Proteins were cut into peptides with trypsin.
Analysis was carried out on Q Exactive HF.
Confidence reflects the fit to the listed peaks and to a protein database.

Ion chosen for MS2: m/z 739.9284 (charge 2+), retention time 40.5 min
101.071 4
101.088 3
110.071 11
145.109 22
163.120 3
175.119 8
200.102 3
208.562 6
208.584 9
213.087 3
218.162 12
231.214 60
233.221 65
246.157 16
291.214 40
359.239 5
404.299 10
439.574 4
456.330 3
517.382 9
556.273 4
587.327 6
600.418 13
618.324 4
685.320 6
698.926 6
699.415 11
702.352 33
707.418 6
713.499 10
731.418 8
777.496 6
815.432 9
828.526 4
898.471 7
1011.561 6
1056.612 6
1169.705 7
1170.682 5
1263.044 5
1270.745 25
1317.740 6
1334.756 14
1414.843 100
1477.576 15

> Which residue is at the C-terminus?
Lysine, symbol K.

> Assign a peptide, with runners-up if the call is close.
  (itraq4)-TLNNDIM(ox)LIK(itraq4) (almost certain, 99%)

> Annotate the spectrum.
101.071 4 unknown
101.088 3 unknown
110.071 11 unknown
145.109 22 whole tag
163.120 3 unknown
175.119 8 unknown
200.102 3 unknown
208.562 6 unknown
208.584 9 unknown
213.087 3 unknown
218.162 12 a1
231.214 60 unknown
233.221 65 unknown
246.157 16 b1
291.214 40 y1
359.239 5 b2
404.299 10 y2
439.574 4 unknown
456.330 3 unknown
517.382 9 y3
556.273 4 unknown
587.327 6 b4
600.418 13 y4-CH4SO
618.324 4 unknown
685.320 6 b5-NH3
698.926 6 unknown
699.415 11 unknown
702.352 33 b5
707.418 6 unknown
713.499 10 y5-CH4SO
731.418 8 precursor-NH3++
777.496 6 y5
815.432 9 b6
828.526 4 y6-CH4SO
898.471 7 b7-CH4SO
1011.561 6 b8-CH4SO
1056.612 6 y8-CH4SO
1169.705 7 y9-CH4SO
1170.682 5 unknown
1263.044 5 unknown
1270.745 25 unknown
1317.740 6 unknown
1334.756 14 unknown
1414.843 100 unknown
1477.576 15 unknown